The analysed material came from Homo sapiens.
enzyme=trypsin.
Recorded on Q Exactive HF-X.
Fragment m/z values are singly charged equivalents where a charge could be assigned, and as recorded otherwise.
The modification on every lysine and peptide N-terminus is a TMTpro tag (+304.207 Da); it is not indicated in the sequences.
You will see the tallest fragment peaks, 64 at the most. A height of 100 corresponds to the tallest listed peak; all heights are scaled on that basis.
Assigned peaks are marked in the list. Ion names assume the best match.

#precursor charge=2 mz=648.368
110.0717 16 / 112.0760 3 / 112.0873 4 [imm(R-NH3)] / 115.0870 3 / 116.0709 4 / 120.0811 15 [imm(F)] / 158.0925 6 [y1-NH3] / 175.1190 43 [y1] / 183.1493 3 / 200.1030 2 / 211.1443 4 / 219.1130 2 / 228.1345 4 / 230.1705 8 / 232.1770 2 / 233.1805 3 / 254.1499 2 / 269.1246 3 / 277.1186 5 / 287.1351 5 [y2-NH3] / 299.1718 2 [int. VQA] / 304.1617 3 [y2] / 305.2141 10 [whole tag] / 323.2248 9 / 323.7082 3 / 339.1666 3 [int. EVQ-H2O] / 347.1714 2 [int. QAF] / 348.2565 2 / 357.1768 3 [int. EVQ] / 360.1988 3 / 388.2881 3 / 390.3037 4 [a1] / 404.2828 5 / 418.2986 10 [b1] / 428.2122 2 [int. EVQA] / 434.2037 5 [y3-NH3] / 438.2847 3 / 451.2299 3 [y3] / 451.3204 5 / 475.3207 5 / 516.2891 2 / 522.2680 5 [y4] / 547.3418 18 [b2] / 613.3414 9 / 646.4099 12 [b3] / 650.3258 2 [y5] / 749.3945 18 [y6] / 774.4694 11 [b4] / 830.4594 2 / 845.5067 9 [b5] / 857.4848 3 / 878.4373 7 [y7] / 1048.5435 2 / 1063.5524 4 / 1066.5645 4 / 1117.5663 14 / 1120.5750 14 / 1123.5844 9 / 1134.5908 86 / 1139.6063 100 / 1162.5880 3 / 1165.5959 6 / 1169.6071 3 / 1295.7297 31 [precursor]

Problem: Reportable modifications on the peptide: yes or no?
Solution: No, none to report.

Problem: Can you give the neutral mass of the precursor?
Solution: 1294.721 Da, the result of (m/z minus 1.00728) times 2.

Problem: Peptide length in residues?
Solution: Length: 8 residues.

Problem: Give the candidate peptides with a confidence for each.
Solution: LEVQAFER
Estimated confidence: 99%

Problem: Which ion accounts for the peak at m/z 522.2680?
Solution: At m/z 522.2680 the ion is y4, which denotes the last 4 residues (AFER), charge 1+.

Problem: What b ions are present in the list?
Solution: b1, b2, b3, b4 and b5.

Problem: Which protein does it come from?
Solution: Calsequestrin-2 (CASQ2, O14958), residues 153 to 160.